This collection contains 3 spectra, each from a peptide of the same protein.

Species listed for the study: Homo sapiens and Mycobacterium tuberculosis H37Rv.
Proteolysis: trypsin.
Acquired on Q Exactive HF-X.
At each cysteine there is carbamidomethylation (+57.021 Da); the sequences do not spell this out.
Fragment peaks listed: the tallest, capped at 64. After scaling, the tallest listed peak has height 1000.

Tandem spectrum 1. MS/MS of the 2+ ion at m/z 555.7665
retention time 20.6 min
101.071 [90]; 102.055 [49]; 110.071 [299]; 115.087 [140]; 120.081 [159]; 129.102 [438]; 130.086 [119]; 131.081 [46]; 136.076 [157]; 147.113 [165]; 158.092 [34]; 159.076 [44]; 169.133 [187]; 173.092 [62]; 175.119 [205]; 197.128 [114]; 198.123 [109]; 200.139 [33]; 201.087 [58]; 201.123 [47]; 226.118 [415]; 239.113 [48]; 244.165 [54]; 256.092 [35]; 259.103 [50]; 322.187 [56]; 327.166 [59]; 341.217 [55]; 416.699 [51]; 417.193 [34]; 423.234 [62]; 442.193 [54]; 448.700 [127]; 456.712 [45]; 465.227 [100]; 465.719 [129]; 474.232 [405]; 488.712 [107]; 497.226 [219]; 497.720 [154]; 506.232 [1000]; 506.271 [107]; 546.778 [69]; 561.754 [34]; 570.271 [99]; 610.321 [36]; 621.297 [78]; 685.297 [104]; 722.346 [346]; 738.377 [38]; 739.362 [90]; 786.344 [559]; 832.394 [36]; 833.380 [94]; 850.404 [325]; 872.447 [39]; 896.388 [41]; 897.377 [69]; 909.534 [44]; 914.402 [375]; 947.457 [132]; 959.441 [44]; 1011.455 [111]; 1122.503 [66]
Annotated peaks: 175.119 (y1 +R); 322.187 (y2 +F); 423.234 (y3 +T); 570.271 (y4 +M(ox)); 685.297 (y5 +D); 786.344 (y6 +T); 914.402 (y7 +Q); 1011.455 (y8 +P); 506.232 (y8^2); 197.128 (b2 +VP); 158.092 (y1-17); 506.271 (y4-64); 621.297 (y5-64); 722.346 (y6-64); 850.404 (y7-64); 896.388 (y7-18); 897.377 (y7-17); 448.700 (y7-18^2); 947.457 (y8-64); 474.232 (y8-64^2); 497.226 (y8-18^2); 497.720 (y8-17^2); 169.133 (a2); 198.123 (PQ-28 internal); 226.118 (PQ internal); 327.166 (PQT internal); 442.193 (PQTD internal); 101.071 (immonium Q); 120.081 (immonium F)
Top hit: VPQTDM(ox)TFR
Estimated probability: 99%

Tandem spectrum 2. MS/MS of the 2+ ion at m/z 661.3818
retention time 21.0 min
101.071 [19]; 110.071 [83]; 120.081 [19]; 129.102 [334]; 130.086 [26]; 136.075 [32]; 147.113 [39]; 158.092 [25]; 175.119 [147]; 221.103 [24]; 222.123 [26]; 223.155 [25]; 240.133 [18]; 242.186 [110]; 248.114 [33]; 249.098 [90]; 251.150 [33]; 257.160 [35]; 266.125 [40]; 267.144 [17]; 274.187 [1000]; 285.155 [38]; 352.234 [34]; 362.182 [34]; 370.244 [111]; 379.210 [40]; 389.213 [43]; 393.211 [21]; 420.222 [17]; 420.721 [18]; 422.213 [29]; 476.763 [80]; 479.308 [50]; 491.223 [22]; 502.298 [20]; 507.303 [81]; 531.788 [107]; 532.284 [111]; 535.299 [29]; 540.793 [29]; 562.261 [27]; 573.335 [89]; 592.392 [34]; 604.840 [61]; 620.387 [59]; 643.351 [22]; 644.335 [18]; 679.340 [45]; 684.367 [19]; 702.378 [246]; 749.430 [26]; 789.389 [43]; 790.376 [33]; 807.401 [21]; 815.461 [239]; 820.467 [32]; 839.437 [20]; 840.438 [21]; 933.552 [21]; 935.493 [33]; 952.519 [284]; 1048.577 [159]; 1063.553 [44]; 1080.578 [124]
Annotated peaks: 175.119 (y1 +R); 274.187 (y2 +V); 389.213 (y3 +D); 502.298 (y4 +I); 573.335 (y5 +A); 702.378 (y6 +E); 815.461 (y7 +I); 952.519 (y8 +H); 476.763 (y8^2); 1080.578 (y9 +Q); 540.793 (y9^2); 604.840 (y10^2 +K); 242.186 (b2 +LK); 370.244 (b3 +Q); 507.303 (b4 +H); 620.387 (b5 +I); 749.430 (b6 +E); 820.467 (b7 +A); 933.552 (b8 +I); 1048.577 (b9 +D); 158.092 (y1-17); 257.160 (y2-17); 684.367 (y6-18); 935.493 (y8-17); 1063.553 (y9-17); 531.788 (y9-18^2); 532.284 (y9-17^2); 352.234 (b3-18); 479.308 (a4); 592.392 (a5); 223.155 (HI-28 internal); 251.150 (HI internal); 266.125 (QH internal); 379.210 (QHI internal); 101.071 (immonium Q); 110.071 (immonium H)
Top hit: LKQHIEAIDVR
Estimated probability: 99%

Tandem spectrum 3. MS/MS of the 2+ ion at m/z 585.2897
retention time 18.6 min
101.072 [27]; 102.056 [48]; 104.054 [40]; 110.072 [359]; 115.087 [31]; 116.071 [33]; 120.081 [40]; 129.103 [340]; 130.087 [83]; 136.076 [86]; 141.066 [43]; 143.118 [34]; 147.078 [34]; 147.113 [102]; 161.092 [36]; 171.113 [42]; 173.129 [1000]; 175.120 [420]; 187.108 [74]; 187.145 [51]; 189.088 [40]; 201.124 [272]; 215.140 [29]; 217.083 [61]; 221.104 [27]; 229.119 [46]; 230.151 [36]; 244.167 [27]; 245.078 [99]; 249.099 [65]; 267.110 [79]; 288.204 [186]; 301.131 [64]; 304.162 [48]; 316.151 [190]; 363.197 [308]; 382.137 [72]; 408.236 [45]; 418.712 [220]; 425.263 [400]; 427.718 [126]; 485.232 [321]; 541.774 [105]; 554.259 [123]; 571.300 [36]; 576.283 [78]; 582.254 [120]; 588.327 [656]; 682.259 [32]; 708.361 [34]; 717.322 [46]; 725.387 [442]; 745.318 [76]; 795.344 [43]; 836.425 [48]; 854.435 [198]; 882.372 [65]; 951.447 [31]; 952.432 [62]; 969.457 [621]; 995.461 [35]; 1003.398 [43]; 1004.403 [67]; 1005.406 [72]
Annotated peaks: 175.120 (y1 +R); 288.204 (y2 +I); 425.263 (y3 +H); 588.327 (y4 +Y); 725.387 (y5 +H); 363.197 (y5^2); 854.435 (y6 +E); 427.718 (y6^2); 969.457 (y7 +D); 485.232 (y7^2); 541.774 (y8^2 +L); 201.124 (b2 +SL); 316.151 (b3 +D); 582.254 (b5 +EH); 745.318 (b6 +Y); 882.372 (b7 +H); 995.461 (b8 +I); 408.236 (y3-17); 571.300 (y4-17); 708.361 (y5-17); 836.425 (y6-18); 418.712 (y6-18^2); 951.447 (y7-18); 952.432 (y7-17); 173.129 (a2); 554.259 (a5); 717.322 (a6); 576.283 (p-18^2); 217.083 (DE-28 internal); 229.119 (LD internal); 245.078 (DE internal); 249.099 (EH-18 internal); 267.110 (EH internal); 301.131 (HY internal); 382.137 (DEH internal); 102.056 (immonium E); 110.072 (immonium H); 136.076 (immonium Y)
Top hit: SLDEHYHIR
Estimated probability: 99%

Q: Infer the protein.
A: Apolipoprotein B-100 (APOB, P04114, Homo sapiens).